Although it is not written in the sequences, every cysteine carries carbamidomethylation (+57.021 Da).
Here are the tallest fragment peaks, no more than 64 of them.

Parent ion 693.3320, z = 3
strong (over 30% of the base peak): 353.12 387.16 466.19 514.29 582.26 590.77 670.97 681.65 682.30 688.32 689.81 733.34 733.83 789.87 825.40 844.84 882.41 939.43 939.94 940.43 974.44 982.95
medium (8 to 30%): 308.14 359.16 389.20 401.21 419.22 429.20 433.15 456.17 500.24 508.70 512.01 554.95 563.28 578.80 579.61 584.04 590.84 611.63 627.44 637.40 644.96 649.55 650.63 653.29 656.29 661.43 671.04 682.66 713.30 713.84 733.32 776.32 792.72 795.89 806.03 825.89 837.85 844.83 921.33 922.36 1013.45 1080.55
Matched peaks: 387.16 -> internal-SNNA | 401.21 -> a4 | 419.22 -> y7(2+) | 429.20 -> b4 | 500.24 -> b5 | 582.26 -> y4 | 653.29 -> y5 | 689.81 -> y12(2+) | 733.34 -> y13(2+) | 789.87 -> y14(2+) | 825.40 -> y15(2+) | 882.41 -> y16(2+) | 939.43 -> y17(2+) | 939.94 -> y17(2+) 13C | 974.44 -> y18-NH3(2+) | 982.95 -> y18(2+)
Likeliest peptide: ISNNAISTSDHTALAQFCK
Assignment confidence: 0.99
PTMs: only the fixed ones
Chemical formula: C87H140N26O31S
Monoisotopic mass: 2076.9899 Da
Error: -7.5 ppm
Matched intensity: 32%
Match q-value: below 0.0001
Residues whose order the peaks leave open: T8-T12, A13-L14, Q16-K19

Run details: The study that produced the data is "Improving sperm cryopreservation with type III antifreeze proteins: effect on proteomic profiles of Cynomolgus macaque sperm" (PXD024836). Sample details: organism: Macaca fascicularis; material: sperm. Digested with trypsin. Spectrometer: timsTOF Pro.